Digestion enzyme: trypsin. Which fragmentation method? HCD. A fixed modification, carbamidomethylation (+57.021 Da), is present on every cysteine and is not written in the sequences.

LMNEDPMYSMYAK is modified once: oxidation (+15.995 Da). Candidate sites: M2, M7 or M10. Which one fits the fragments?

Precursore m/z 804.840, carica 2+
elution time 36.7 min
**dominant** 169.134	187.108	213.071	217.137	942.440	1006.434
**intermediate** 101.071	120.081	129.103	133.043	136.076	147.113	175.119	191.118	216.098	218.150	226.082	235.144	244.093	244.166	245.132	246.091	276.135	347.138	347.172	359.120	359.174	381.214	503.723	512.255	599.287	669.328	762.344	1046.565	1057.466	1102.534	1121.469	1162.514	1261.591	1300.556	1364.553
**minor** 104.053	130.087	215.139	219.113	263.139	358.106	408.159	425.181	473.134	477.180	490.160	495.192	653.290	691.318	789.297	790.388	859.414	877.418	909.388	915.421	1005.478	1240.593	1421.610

The modification is located at M7, i.e. LMNEDPM[+15.9949]YSMYAK. Placement on M7 fits y4 at 512.255, y5 at 599.287 and y6 at 762.344; placement on M10 does not. The modification must be on M7, not on M2, to fit b2 at 245.132, y8++ at 503.723 and y8 at 1006.434.

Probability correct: 0.99
Marked peaks: [(942.440, "y8-CH4SO"), (217.137, "a2"), (1006.434, "y8"), (136.076, "immonium Y"), (245.132, "b2"), (599.287, "y5"), (359.120, "NED internal"), (503.723, "y8++"), (1057.466, "y9-CH4SO"), (762.344, "y6"), (1300.556, "y11-CH4SO"), (381.214, "y3"), (359.174, "b3"), (512.255, "y4"), (1121.469, "y9"), (218.150, "y2"), (129.103, "y1-H2O"), (147.113, "y1"), (1364.553, "y11"), (490.160, "MNED internal"), (130.087, "y1-NH3"), (408.159, "PM[+15.9949]Y internal"), (789.297, "PM[+15.9949]YSMY internal"), (495.192, "PM[+15.9949]YS internal"), (909.388, "y7"), (104.053, "immonium M")]